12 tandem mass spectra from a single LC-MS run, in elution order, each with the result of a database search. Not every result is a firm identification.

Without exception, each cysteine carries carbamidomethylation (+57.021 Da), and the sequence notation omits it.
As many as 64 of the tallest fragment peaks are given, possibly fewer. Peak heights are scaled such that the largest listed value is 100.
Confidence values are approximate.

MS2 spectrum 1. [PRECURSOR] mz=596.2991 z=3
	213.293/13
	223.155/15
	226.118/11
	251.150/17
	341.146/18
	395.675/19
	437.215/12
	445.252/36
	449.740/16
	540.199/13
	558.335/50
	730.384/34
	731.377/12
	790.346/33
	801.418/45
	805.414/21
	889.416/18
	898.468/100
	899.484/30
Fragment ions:
445.252 y(5)+
558.335 y(6)+
730.384 y(8)+
801.418 y(9)+
898.468 y(10)+
449.740 y(10)++
251.150 b(2)+
437.215 b(4)+
790.346 b(7)+
395.675 b(7)++
889.416 b(8)+
223.155 a(2)+
226.118 internal PAG
341.146 internal PAGD
Candidates:
1) HLGEHTDVPAGDIGVGGR	0.90
Elemental formula: C75H119N25O26

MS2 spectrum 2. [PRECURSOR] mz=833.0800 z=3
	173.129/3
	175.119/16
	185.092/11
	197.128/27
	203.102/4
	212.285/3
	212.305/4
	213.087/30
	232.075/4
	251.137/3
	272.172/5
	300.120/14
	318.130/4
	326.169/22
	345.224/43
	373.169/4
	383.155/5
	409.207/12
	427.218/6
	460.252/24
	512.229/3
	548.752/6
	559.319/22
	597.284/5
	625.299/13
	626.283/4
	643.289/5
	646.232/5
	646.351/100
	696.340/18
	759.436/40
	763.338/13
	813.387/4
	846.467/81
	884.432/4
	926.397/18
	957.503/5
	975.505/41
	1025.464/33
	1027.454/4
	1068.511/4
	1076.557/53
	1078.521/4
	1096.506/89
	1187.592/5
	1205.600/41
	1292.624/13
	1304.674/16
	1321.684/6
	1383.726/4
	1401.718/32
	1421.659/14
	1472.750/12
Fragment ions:
175.119 y(1)+
345.224 y(3)+
460.252 y(4)+
559.319 y(5)+
646.351 y(6)+
759.436 y(7)+
846.467 y(8)+
975.505 y(9)+
1076.557 y(10)+
1205.600 y(11)+
1304.674 y(12)+
1401.718 y(13)+
1472.750 y(14)+
213.087 b(2)+
300.120 b(3)+
626.283 b(6)+
763.338 b(7)+
926.397 b(8)+
1025.464 b(9)+
1096.506 b(10)+
548.752 b(10)++
597.284 b(11)++
1292.624 b(12)+
1421.659 b(13)+
957.503 y(9)-H2O+
1187.592 y(11)-H2O+
383.155 b(4)-H2O+
373.169 b(7)-H2O++
185.092 a(2)+
1068.511 a(10)+
197.128 internal PV
318.130 internal TES
326.169 internal PVE
427.218 internal PVET
643.289 internal PVETES
Candidates:
1) PDSTPQHYVAPVETESISVDAVR	0.99
Elemental formula: C108H169N29O39

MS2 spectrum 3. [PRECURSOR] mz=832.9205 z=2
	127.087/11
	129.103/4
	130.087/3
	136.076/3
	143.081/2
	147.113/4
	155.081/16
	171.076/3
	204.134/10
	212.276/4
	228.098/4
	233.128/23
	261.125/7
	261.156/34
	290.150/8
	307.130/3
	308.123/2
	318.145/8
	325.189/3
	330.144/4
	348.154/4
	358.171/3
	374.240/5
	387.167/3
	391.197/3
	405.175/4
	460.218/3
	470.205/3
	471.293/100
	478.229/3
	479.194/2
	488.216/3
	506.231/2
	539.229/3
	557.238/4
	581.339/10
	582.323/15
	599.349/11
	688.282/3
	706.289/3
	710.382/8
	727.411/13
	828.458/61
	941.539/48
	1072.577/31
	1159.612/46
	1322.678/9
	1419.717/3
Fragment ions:
147.113 y(1)+
204.134 y(2)+
261.156 y(3)+
374.240 y(4)+
471.293 y(5)+
599.349 y(6)+
727.411 y(7)+
828.458 y(8)+
941.539 y(9)+
1072.577 y(10)+
1159.612 y(11)+
1322.678 y(12)+
129.103 y(1)-H2O+
130.087 y(1)-NH3+
582.323 y(6)-NH3+
171.076 b(2)-H2O+
228.098 b(3)-H2O+
488.216 b(5)-H2O+
706.289 b(7)-H2O+
127.087 internal GP-CO
155.081 internal GP
233.128 internal PY-CO
261.125 internal PY
318.145 internal GPY
325.189 internal PLGG
330.144 internal PYS-H2O
348.154 internal PYS
358.171 internal TQQ
405.175 internal GPYS
479.194 internal PYSM
136.076 immonium Y
Candidates:
1) STGPYSMITQQPLGGK	0.99
Elemental formula: C72H117N19O24S

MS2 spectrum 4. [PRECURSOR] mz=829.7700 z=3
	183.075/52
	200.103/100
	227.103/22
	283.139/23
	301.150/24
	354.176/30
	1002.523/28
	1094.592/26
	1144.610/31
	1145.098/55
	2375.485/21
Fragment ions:
1144.610 y(21)++
200.103 b(2)+
301.150 b(3)+
183.075 b(2)-NH3+
283.139 b(3)-H2O+
354.176 b(4)-H2O+
Candidates:
1) AQTALAVTDTTFRDAHQSLLATR	0.60
2) something else	0.40

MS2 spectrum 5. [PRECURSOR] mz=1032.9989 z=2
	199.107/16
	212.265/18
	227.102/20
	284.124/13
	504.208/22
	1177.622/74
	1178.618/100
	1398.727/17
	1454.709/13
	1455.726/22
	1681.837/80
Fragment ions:
1177.622 y(11)+
1454.709 y(14)+
284.124 b(3)+
504.208 internal PEGGY
1178.618 y(11)+ M+1
Candidates:
1) GEPTPEGGYPGEYITTLAGR	0.60
2) something else	0.40

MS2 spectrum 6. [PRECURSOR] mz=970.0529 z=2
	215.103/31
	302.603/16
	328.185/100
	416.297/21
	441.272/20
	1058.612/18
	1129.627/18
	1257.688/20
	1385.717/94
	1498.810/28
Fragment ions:
416.297 y(3)+
1058.612 y(10)+
1129.627 y(11)+
1257.688 y(13)+
1498.810 y(16)+
215.103 b(2)+
328.185 b(3)+
441.272 b(4)+
Candidates:
1) DVLIIGAGAAGLTAANDLRK	0.90
Elemental formula: C84H147N25O27

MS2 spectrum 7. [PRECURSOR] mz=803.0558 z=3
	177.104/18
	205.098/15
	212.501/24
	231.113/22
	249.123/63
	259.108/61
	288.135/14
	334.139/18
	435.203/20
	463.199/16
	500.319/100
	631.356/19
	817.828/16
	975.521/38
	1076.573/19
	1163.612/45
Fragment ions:
500.319 y(4)+
631.356 y(5)+
975.521 y(9)+
1076.573 y(10)+
1163.612 y(11)+
334.139 b(3)+
259.108 b(2)-H2O+
463.199 b(4)-H2O+
249.123 a(2)+
177.104 internal FG-CO
205.098 internal FG
Candidates:
1) EFGFVTLDDGYSTGSSIMPQKK	0.90
Elemental formula: C107H163N25O36S

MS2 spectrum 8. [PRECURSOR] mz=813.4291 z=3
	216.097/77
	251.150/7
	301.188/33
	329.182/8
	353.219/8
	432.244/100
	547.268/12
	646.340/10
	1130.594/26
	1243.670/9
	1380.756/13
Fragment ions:
432.244 y(4)+
547.268 y(5)+
646.340 y(6)+
1130.594 y(11)+
1243.670 y(12)+
1380.756 y(13)+
216.097 b(3)+
329.182 b(4)+
301.188 a(4)+
251.150 internal IH
Candidates:
1) TGGIETVEASIHISNVALVDPSTK	0.90
Elemental formula: C105H176N28O38

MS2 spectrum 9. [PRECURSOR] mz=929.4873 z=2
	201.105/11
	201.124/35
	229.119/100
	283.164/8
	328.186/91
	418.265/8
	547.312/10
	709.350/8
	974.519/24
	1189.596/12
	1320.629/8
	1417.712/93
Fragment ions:
418.265 y(4)+
547.312 y(5)+
974.519 y(10)+
1189.596 y(12)+
1320.629 y(13)+
1417.712 y(14)+
709.350 y(14)++
229.119 b(2)+
328.186 b(3)+
201.124 a(2)+
Candidates:
1) DLVLPMNTGAEAVETGIK	0.90
Elemental formula: C80H136N20O28S

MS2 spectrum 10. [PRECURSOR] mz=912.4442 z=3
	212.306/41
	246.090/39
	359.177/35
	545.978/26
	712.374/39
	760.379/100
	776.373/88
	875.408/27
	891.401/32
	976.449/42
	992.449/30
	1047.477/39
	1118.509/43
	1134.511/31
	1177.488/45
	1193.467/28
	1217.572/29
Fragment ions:
776.373 y(7)+
891.401 y(8)+
992.449 y(9)+
1134.511 y(11)+
246.090 b(2)+
359.177 b(3)+
1177.488 b(12)+
712.374 y(7)-CH4SO+
Candidates:
1) NMITGAAQM[Oxidation]DGAILVVAATDGPM[Oxidation]AQTR	0.85
2) something else	0.15
Elemental formula: C112H191N33O40S3

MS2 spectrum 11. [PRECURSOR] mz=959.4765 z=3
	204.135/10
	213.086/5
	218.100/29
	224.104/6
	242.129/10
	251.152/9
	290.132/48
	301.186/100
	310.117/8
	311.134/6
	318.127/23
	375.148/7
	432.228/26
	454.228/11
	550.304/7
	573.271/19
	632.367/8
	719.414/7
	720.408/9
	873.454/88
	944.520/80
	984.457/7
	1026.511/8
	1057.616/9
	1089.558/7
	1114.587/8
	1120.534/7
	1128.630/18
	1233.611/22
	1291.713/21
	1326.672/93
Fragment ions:
204.135 y(2)+
301.186 y(3)+
432.228 y(4)+
873.454 y(9)+
1114.587 y(11)+
1326.672 y(13)+
318.127 b(2)+
375.148 b(3)+
290.132 a(2)+
213.086 internal PD
251.152 internal LH
454.228 internal PDLQ
573.271 internal PGSSIM
Candidates:
1) WMGSGPNTGLGELHIPDLQPGSSIMPGK	0.90
Elemental formula: C126H198N34O39S2

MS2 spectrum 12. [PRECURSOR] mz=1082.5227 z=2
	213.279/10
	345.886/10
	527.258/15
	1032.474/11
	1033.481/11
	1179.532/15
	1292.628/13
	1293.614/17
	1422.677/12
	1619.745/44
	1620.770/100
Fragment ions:
1032.474 y(8)+
1179.532 y(9)+
1292.628 y(10)+
1619.745 y(13)+
527.258 b(6)-H2O+
1033.481 y(8)+ M+1
Candidates:
1) VGSGPFPTELFDEQGEWLR	0.60
2) something else	0.40

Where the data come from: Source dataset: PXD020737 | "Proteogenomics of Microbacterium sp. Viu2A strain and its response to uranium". Species of origin: Microbacterium sp. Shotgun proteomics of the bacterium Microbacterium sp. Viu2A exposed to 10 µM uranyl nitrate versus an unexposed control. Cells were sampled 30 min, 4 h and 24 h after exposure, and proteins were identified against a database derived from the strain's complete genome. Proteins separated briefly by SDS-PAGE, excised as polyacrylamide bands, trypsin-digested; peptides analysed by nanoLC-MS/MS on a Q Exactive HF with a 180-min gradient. The enzyme used for digestion was trypsin. Instrument = Q Exactive HF.